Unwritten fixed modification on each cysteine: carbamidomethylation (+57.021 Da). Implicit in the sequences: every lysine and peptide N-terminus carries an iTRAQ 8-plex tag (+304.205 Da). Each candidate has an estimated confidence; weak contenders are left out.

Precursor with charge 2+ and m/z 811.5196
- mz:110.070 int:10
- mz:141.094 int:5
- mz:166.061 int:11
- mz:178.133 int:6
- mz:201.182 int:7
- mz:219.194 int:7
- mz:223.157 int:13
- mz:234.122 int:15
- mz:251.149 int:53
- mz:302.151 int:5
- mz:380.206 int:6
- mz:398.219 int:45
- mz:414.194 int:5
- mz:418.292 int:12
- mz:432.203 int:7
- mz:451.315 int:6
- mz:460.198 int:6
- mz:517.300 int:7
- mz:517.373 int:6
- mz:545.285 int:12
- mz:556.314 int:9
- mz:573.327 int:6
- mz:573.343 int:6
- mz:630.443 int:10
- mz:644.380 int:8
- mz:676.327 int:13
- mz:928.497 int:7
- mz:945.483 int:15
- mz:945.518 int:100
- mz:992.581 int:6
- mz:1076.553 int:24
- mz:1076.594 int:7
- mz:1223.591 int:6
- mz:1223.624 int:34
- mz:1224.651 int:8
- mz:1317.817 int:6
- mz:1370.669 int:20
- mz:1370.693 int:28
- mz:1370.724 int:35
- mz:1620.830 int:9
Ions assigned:
  418.29 b1
  630.44 b3
  451.32 y1
  992.58 y6
Proposed peptides:
1) LVILEGELK: high
Calculated monoisotopic mass: 1621.0276 Da | Share of listed intensity explained: 6% | Cleavages seen: 3 of 8 | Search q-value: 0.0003 | Protein: Tropomyosin alpha-4 chain (Tpm4, Q6IRU2) | Position in protein: 133-141 | Species: Mus musculus | Measured neutral mass: 1621.025 Da

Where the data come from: The biological source of the sample is Mus musculus. Sample details: material: cultured fibroblast cells; time: 24 h treatment; medium: DMEM with 10% fetal bovine serum; mixed in run: normal NIH-3T3 and Ras-transformed NIH-3T3 cells treated with vehicle (DMSO), geldanamycin, PU-H71 or pochoxime A. Digestion was done with trypsin. MS/MS acquired on TripleTOF 5600.